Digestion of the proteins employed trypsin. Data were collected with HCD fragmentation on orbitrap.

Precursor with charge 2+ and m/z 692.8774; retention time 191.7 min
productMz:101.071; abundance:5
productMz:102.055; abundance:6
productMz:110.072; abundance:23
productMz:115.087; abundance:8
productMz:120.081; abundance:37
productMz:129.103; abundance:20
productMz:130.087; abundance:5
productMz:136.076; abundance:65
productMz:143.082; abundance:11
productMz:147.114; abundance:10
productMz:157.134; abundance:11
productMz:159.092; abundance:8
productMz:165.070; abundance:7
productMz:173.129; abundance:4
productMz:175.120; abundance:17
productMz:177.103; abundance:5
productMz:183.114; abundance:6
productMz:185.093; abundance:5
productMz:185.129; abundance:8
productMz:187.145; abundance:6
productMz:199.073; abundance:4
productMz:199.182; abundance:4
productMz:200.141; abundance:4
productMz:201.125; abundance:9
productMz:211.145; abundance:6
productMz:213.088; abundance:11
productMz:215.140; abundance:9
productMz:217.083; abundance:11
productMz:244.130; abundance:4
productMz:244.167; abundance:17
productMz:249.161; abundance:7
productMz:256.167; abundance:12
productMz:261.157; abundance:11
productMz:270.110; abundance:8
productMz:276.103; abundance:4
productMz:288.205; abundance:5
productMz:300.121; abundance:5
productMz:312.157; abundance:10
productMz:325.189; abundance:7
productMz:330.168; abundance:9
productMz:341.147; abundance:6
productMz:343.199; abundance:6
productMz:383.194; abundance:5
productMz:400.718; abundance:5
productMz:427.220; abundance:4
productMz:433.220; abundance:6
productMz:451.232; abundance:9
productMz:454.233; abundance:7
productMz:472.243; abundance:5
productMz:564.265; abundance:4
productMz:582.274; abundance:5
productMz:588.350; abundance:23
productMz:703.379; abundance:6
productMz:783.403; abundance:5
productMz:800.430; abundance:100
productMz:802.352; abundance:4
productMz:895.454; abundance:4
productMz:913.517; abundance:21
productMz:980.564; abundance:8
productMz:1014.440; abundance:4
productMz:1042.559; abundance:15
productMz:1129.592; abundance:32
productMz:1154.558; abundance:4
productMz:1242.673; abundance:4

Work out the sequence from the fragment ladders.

Precursor neutral mass is 1383.740 Da (m/z 692.8774, charge state 2+).

The y ladder begins at 19.018 (water plus a proton) and is read from the C-terminus:
y1 175.120: +156.102 = R
y 588.350: +413.230 = a gap of unknown composition
y 703.379: +115.029 = D
y 800.430: +97.051 = P
y 913.517: +113.087 = L/I
y 1042.559: +129.042 = E
y 1129.592: +87.033 = S
y 1242.673: +113.081 = L/I
The last y ion falls 142.07 short of MH+, which corresponds to maybe A + A

For the b series, read from the N-terminus and start from a proton (1.007):
b2 143.082: +142.075 = maybe A + A
b3 256.167: +113.085 = L/I
b4 343.199: +87.032 = S
b5 472.243: +129.044 = E

Reading, N- to C-terminus: <gap 142.075>LSELPD<gap 413.230>R (unresolved stretches are given as masses). Read L as L or I.

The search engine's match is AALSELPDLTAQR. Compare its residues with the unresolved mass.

142.075 = AA (calculated 142.074)
413.230 = LTAQ (calculated 413.227)
The whole peptide comes to 1383.736 Da, against 1383.740 measured.

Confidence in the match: confident
Ions assigned:
- imm Q, 101.071
- imm E, 102.055
- a2, 115.087
- b2, 143.082
- y1, 175.120
- b3, 256.167
- int. LSE-H2O, 312.157
- b4-H2O, 325.189
- int. LSE, 330.168
- b4, 343.199
- y7^2+, 400.718
- int. SELP, 427.220
- b5-H2O, 454.233
- b5, 472.243
- y5, 588.350
- y6, 703.379
- y7-NH3, 783.403
- y7, 800.430
- y8, 913.517
- y9, 1042.559
- y10, 1129.592
- y11, 1242.673